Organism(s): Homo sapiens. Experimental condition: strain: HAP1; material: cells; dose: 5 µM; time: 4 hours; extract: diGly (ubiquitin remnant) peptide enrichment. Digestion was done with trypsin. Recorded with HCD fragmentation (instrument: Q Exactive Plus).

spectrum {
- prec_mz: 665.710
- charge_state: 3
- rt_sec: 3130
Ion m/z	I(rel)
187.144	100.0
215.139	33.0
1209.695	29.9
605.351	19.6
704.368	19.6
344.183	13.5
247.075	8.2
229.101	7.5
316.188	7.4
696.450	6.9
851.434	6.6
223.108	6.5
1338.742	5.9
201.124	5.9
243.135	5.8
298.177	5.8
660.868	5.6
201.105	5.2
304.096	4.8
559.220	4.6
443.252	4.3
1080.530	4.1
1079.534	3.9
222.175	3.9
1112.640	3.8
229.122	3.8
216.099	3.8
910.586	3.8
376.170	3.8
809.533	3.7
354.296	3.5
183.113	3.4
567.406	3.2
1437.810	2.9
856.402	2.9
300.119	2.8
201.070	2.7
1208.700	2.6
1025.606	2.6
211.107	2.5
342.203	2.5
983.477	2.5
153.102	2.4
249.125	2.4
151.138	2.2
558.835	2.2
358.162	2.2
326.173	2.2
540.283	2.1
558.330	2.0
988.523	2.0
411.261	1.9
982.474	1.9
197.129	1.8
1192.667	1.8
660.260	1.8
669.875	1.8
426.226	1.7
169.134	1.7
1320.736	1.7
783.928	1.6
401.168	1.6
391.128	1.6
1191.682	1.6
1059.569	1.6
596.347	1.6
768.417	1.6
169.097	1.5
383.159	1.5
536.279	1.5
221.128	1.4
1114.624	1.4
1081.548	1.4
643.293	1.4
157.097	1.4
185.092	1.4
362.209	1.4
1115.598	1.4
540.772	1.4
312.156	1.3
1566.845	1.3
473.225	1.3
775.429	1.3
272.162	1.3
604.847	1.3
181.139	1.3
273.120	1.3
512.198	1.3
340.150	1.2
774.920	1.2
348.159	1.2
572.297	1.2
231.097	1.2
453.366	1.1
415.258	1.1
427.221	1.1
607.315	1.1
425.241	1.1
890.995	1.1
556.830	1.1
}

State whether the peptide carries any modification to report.
Yes. On the peptide: a SILAC label on K16 and a SILAC label on K18.

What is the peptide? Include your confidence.
TITLEVEPSDTIENVK[Label:2H(4)]AK[Label:2H(4)]
Match probability: 99%

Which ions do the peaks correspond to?
151.138 y1, 157.097 internal PS-CO, 185.092 internal PS, 187.144 a2, 197.129 b2-H2O, 215.139 b2, 222.175 y2, 243.135 internal LE, 298.177 b3-H2O, 300.119 internal PSD, 316.188 b3, 326.173 internal VEP, 340.150 internal EVE-H2O, 342.203 internal LEV, 344.183 internal TLE, 354.296 y3, 358.162 internal EVE, 401.168 internal PSDT, 411.261 b4-H2O, 443.252 internal TLEV, 453.366 y4, 556.830 y10(2+), 567.406 y5, 596.347 y11-H2O(2+), 605.351 y11(2+), 643.293 internal PSDTIE, 660.868 y12-H2O(2+), 669.875 y12(2+), 696.450 y6, 768.417 b7-H2O, 774.920 y14-H2O(2+), 775.429 y14-H2O(2+) M+1, 783.928 y14(2+), 809.533 y7, 890.995 y16(2+), 910.586 y8, 1025.606 y9, 1112.640 y10, 1191.682 y11-H2O, 1192.667 y11-NH3, 1209.695 y11, 1320.736 y12-H2O, 1338.742 y12, 1437.810 y13, 1566.845 y14

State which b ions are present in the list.
b2 and b3.